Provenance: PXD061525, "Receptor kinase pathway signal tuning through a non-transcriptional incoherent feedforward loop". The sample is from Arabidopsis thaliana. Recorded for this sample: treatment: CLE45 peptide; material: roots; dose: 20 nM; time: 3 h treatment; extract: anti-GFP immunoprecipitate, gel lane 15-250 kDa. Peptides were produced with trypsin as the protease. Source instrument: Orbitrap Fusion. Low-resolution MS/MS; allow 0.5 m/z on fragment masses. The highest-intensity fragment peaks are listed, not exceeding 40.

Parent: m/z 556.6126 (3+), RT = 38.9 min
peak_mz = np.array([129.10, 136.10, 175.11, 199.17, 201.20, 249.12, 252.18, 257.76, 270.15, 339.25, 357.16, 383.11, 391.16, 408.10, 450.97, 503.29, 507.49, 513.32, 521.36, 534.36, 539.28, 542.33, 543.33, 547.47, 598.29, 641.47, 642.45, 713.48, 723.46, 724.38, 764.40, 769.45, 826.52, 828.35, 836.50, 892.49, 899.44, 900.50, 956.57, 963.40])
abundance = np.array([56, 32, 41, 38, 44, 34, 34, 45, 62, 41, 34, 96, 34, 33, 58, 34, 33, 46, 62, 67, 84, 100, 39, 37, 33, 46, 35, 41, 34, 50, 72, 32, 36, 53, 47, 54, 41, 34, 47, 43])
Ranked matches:
1) KQWVVAGADDM[Oxidation]YIR (99%)
Mods: oxidation on M11; Chemical formula: C74H114N20O22S; Intensity explained: 30%; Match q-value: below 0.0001; Precursor neutral mass: 1666.816 Da; Order taken from the database: K1-Q2, W3-V4, M11-I13
Ions assigned:
129.10,b2++
136.10,Imm-Y
175.11,y1
542.33,b4
543.33,b4 iso1
598.29,y4
641.47,b5
713.48,y5
769.45,b7
828.35,y6
899.44,y7
956.57,y8